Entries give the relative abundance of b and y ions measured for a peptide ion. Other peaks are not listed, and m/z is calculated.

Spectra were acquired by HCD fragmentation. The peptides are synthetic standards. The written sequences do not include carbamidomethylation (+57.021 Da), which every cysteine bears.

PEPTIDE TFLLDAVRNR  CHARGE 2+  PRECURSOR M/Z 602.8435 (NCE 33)
- 175.119	490 y1
- 249.123	859 b2
- 289.162	80 y2
- 308.188	999 y5++
- 362.207	370 b3
- 365.701	60 y6++
- 422.243	100 y7++
- 475.292	60 b4
- 478.785	280 y8++
- 552.320	140 y9++
- 615.369	190 y5
- 730.395	170 y6
- 843.480	220 y7
- 916.525	90 b8
- 956.564	130 y8
- 1030.568	80 b9

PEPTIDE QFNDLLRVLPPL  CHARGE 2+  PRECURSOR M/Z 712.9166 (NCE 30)
- 229.155	250 y2
- 326.207	999 y3
- 444.240	30 b7++
- 493.775	50 b8++
- 598.843	20 b10++
- 694.461	30 y6
- 807.545	50 y7
- 920.629	30 y8
- 986.542	40 b8
- 1035.656	20 y9
- 1099.626	420 b9
- 1149.699	80 y10

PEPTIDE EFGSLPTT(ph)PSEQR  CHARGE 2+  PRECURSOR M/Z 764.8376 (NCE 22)
- 175.119	40 y1
- 277.118	30 b2
- 303.178	40 y2
- 334.140	30 b3
- 421.172	70 b4
- 498.213	310 y8++
- 534.256	300 b5
- 554.755	70 y9++
- 598.271	40 y10++
- 616.305	310 y5
- 626.782	100 y11++
- 700.316	30 y12++
- 913.370	30 b8
- 995.419	999 y8
- 1108.503	60 y9
- 1252.557	50 y11

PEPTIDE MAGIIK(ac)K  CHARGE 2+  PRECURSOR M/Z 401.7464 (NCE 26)
- 147.113	40 y1
- 203.085	310 b2
- 260.106	140 b3
- 317.218	340 y2
- 336.226	20 y6++
- 373.190	20 b4
- 430.302	340 y3
- 543.386	60 y4
- 600.408	999 y5
- 671.445	809 y6

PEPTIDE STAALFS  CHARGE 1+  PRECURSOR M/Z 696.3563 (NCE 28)
- 106.050	40 y1
- 253.118	120 y2
- 260.124	160 b3
- 331.161	939 b4
- 366.202	120 y3
- 437.239	60 y4
- 444.245	999 b5
- 508.277	30 y5
- 591.314	430 b6

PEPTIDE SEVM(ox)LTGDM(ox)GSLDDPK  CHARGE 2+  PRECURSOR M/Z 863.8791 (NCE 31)
- 147.113	70 y1
- 217.082	480 b2
- 244.166	999 y2
- 316.150	470 b3
- 359.193	130 y3
- 463.186	440 b4
- 474.219	120 y4
- 576.270	150 b5
- 587.304	90 y5
- 632.790	20 y12++
- 674.336	80 y6
- 677.317	70 b6
- 706.308	60 y13++
- 731.357	170 y7
- 755.842	40 y14++
- 878.392	160 y8
- 993.419	90 y9
- 1050.441	480 y10
- 1151.489	500 y11
- 1264.573	240 y12
- 1411.608	40 y13

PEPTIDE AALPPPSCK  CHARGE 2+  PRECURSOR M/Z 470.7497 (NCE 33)
- 143.081	150 b2
- 147.113	90 y1
- 246.118	20 y4++
- 256.166	90 b3
- 294.644	280 y5++
- 307.143	30 y2
- 343.171	949 y6++
- 394.175	30 y3
- 399.713	10 y7++
- 435.231	20 y8++
- 491.228	260 y4
- 588.281	749 y5
- 685.334	999 y6
- 798.418	30 y7

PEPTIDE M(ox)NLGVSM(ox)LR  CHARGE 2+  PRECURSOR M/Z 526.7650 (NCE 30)
- 175.119	60 y1
- 262.086	549 b2
- 288.203	40 y2
- 311.173	120 y5++
- 375.170	350 b3
- 432.191	40 b4
- 435.238	30 y3
- 522.270	380 y4
- 621.339	180 y5
- 678.360	999 y6
- 791.444	290 y7
- 905.487	90 y8